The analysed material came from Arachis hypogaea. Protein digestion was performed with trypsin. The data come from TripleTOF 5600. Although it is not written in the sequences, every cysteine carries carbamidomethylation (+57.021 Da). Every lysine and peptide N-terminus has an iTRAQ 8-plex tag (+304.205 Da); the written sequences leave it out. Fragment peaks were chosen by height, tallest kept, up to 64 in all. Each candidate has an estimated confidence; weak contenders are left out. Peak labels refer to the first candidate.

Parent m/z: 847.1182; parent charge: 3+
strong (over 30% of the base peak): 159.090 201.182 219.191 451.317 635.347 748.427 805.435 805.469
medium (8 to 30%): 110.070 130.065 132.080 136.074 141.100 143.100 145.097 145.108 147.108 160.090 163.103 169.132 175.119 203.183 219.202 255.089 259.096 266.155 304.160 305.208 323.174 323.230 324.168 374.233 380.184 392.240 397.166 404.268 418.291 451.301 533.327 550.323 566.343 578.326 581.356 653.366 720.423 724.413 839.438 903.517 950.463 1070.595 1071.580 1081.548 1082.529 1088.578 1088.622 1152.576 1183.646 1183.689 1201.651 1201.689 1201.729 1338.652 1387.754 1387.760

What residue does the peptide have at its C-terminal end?
It is lysine (K).

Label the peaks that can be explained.
451.317 (y1 +K), 566.343 (y2 +D), 653.366 (y3 +S), 724.413 (y4 +A), 839.438 (y5 +D), 1081.548 (y7 +NQ), 1152.576 (y8 +A), 1338.652 (y9 +W), 392.240 (b1 +S), 578.326 (b2 +W), 635.347 (b3 +G), 748.427 (b4 +L), 805.435 (b5 +G), 1088.622 (b8 +PVS), 1201.689 (b9 +L), 1387.760 (b10 +W), 950.463 (y6-NH3), 1070.595 (b8-H2O), 1183.689 (b9-H2O), 550.323 (a2), 159.090 (imm. W)

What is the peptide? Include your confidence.
- SWGLGPVSLWANQDASDK, 99%

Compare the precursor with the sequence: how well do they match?
The m/z should be 847.1182 in theory, so the error is 0.0 ppm.